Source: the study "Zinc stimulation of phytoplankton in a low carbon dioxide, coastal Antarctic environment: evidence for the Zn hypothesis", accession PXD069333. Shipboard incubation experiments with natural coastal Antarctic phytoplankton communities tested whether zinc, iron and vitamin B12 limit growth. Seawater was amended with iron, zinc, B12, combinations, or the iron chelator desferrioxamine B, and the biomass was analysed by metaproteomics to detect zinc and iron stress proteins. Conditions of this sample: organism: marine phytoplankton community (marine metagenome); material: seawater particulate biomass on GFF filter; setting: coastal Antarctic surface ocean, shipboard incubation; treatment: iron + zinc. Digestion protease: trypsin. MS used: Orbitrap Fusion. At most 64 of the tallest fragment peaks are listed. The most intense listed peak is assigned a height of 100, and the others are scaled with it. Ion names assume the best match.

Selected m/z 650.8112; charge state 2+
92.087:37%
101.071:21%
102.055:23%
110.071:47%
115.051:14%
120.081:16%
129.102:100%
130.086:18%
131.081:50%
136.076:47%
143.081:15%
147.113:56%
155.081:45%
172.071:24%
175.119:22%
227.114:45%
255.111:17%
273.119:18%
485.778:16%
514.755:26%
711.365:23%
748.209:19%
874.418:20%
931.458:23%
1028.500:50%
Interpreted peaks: y1 +K (147.113), y7 (711.365), y9 +GY (931.458), y10 +P (1028.500), y10^2+ (514.755), b2 +GG (115.051), b3 +G (172.071), b4 +T (273.119), y1-18 (129.102), y1-17 (130.086), b4-18 (255.111), int. PG (155.081), Imm-Y (136.076)
Potential peptides: {"GGGTPGYATYGATK": "confident, 99%"}
Mods: none | Elemental formula: C57H85N15O20 | Monoisotopic mass: 1299.6095 Da | Cleavages seen: 6 of 13 | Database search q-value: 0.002 | Observed mass: 1299.608 Da | Order taken from the database: G6-Y7, A8-T13